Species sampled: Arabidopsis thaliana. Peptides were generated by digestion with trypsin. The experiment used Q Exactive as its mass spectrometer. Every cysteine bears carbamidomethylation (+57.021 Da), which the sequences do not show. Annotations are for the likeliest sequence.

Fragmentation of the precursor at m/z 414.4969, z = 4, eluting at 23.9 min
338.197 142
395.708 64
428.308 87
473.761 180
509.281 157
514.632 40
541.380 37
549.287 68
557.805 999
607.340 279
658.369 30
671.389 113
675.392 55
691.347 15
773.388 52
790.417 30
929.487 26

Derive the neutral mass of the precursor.
Applying (m/z − 1.00728) × 4 yields 1653.958 Da.

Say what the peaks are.
y6 675.39, y6^2+ 338.20, y7 +D 790.42, y7^2+ 395.71, y9^2+ +GV 473.76, y10^2+ +A 509.28, y11^2+ +P 557.81, y12^2+ +V 607.34, y13^2+ +K 671.39, y15^3+ +SL 514.63, b5 541.38, y6-NH3 658.37, y7-NH3 773.39, y9-NH3 929.49, y11-NH3^2+ 549.29

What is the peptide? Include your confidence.
ISLKVPAGVDSGSRLR, 0.99

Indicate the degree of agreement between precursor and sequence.
Using the theoretical m/z of 414.4954, one obtains an error of +3.6 ppm.

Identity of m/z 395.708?
Assignment for m/z 395.708: y7^2+, i.e. the last 7 residues (DSGSRLR), charge 2+.

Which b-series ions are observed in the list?
b5.

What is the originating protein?
Chaperone protein dnaJ A6, chloroplastic (DJA6, Q9SJZ7), residues 295 to 310 (other genes whose proteins hold it: 7).